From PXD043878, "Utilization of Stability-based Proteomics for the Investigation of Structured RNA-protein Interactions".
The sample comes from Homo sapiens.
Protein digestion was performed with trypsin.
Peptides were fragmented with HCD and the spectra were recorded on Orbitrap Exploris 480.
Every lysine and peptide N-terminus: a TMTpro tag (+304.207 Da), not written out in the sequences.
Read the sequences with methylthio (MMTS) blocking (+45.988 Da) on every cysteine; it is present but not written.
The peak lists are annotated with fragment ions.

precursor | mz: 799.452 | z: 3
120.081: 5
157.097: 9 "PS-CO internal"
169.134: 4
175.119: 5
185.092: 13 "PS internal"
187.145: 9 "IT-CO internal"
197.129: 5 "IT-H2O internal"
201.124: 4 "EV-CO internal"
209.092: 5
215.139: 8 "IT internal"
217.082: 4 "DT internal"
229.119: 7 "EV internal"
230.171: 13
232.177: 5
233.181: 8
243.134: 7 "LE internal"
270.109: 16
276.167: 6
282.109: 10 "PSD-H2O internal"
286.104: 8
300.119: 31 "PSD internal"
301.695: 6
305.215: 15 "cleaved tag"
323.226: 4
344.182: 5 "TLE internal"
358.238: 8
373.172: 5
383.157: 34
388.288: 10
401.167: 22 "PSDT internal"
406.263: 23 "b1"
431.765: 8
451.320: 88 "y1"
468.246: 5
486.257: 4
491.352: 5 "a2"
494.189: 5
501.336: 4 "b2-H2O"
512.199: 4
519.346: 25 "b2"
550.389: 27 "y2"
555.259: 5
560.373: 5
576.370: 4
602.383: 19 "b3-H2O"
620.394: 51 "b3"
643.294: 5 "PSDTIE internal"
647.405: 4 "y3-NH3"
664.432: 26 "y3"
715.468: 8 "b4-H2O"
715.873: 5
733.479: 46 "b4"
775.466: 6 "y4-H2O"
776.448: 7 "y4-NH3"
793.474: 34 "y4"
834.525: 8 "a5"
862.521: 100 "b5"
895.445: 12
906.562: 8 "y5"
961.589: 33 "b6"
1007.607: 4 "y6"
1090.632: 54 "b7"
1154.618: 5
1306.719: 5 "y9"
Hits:
1. TITLEVEPSDTIENVK (99%)
Calculated monoisotopic mass: 2395.3343 Da
Explained intensity: 78%
Bonds covered: 13 of 15
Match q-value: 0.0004
Observed mass: 2395.334 Da